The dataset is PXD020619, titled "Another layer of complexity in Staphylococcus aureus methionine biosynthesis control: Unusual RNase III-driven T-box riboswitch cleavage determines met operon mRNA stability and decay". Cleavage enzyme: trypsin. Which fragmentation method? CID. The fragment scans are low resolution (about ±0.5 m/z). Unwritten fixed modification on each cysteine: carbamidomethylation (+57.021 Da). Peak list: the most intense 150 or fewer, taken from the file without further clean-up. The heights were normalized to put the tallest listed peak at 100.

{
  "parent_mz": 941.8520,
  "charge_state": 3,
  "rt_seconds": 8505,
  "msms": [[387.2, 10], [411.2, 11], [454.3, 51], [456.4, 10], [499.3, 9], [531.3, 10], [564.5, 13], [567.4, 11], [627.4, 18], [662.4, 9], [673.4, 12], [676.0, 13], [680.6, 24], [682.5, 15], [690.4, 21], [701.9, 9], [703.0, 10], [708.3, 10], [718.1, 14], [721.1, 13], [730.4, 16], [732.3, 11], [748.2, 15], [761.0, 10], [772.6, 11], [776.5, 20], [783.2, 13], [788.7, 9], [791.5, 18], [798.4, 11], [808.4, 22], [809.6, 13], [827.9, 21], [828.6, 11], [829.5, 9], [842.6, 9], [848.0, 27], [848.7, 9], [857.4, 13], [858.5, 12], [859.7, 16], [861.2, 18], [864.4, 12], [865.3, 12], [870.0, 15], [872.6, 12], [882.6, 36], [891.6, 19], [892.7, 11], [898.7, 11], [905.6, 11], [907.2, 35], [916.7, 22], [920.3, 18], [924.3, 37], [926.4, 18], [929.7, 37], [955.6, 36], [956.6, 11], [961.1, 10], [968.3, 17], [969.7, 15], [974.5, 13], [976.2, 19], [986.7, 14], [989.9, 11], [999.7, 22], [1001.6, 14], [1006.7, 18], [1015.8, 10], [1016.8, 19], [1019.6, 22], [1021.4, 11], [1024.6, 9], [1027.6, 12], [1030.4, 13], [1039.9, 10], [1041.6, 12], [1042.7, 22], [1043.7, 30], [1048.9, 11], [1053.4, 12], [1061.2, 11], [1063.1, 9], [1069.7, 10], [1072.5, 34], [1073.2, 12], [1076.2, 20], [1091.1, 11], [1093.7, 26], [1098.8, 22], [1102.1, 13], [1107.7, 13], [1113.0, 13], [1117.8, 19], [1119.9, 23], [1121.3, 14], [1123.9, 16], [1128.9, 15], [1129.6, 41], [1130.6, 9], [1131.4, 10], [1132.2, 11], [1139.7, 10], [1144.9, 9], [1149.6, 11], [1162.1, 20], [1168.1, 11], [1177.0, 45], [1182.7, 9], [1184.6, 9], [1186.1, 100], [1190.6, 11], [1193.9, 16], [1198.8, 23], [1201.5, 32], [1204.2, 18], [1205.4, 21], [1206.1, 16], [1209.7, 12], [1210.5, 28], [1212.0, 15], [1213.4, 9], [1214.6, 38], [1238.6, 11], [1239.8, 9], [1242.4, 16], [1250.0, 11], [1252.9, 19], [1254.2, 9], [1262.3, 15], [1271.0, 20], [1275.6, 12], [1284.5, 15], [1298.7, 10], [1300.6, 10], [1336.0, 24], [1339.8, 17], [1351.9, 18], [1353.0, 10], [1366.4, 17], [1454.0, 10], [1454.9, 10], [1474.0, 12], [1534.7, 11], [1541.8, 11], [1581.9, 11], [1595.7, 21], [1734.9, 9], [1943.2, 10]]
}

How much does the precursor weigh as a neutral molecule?
First m/z − 1.00728, then × 3: 2822.534 Da.

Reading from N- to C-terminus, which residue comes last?
Lysine (K).

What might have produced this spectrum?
{"VAQEVK[Label:13C(6)15N(2)]PTDYLVTELSSFQLLGIEK[Label:13C(6)15N(2)]": "firm"}

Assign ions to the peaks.
1186.1 = b21²⁺, 454.3 = y4, 1129.6 = y10, 1214.6 = b22²⁺, 924.3 = y16²⁺, 882.6 = b16-H2O²⁺, 955.6 = y8, 1072.5 = b19²⁺, 848.0 = b15²⁺, 680.6 = y6, 1198.8 = y21²⁺, 1042.7 = y9, 808.4 = y7, 891.6 = b16²⁺, 791.5 = b14²⁺ or y7-NH3, 809.6 = y7 iso1, 567.4 = y5, 411.2 = b4-NH3, 1581.9 = b14, 956.6 = y8 iso1, 1024.6 = y9-H2O, 1130.6 = y10 iso1

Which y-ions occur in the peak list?
y4, y5, y6, y7, y8, y9, y10, y16 and y21.

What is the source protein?
UDP-N-acetylmuramoylalanine--D-glutamate ligase (murD, A6QG83), residues 153 to 177.

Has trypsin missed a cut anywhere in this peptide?
None.